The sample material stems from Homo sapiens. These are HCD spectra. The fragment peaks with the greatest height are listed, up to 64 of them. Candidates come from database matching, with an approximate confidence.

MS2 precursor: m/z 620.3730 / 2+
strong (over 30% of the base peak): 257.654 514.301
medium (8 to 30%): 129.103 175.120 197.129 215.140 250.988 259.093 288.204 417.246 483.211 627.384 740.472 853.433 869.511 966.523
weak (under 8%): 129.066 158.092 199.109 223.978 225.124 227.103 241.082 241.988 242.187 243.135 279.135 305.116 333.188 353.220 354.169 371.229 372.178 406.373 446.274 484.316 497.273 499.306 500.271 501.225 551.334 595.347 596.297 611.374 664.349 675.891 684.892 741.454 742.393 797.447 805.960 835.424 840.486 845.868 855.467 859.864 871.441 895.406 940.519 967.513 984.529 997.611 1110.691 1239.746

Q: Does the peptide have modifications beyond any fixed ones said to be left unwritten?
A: Modifications to report: none.

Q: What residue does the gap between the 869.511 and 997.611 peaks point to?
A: The spacing comes out at 128.100. That corresponds to lysine (K), residue mass 128.095.

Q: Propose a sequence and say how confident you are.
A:
#1 ELKELLPEIR [almost certain, 99%]

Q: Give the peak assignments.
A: y1 175.120, y2 288.204, y3 417.246, y4 514.301, y5 627.384, y6 740.472, y7 869.511, y8 997.611, y8^2 499.306, y9 1110.691, b2 243.135, b3 371.229, b4 500.271, y1-17 158.092, y4-17 497.273, b2-18 225.124, b3-18 353.220, b5-18 595.347, a2 215.140, internal PE-28 199.109, internal PE 227.103, internal LK 242.187, internal LKEL 484.316